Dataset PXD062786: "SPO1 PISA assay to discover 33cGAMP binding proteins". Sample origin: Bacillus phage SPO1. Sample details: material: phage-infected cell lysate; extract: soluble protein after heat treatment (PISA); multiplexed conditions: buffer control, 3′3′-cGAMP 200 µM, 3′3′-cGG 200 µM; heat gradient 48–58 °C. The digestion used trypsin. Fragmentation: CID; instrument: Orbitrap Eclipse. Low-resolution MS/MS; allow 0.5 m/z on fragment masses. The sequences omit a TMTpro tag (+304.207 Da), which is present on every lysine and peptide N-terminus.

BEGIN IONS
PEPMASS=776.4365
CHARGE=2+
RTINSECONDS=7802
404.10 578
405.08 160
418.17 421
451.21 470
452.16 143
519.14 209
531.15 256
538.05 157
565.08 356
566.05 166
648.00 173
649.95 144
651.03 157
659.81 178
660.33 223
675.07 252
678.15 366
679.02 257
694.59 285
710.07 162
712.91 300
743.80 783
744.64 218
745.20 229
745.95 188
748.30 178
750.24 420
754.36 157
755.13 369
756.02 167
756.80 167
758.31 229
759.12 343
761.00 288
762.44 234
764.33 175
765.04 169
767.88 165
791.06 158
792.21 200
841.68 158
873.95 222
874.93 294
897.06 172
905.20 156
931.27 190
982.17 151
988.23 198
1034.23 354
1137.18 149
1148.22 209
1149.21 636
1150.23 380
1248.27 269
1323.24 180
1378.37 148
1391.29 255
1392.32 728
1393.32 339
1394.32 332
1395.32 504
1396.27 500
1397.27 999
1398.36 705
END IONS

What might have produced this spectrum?
PYIILEDQTR (confident, 99%)

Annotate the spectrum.
  404.10 y3 +QTR
  519.14 y4 +D
  648.00 y5 +E
  761.00 y6 +L
  565.08 b2 +PY
  678.15 b3 +I
  791.06 b4 +I
  405.08 y3+i
  566.05 b2+i

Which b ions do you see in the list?
b2, b3 and b4.

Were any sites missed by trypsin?
None.

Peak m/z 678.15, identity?
m/z 678.15 is labelled b3, which refers to the first 3 residues (PYI), charge 1+.

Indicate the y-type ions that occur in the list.
y3, y4, y5 and y6.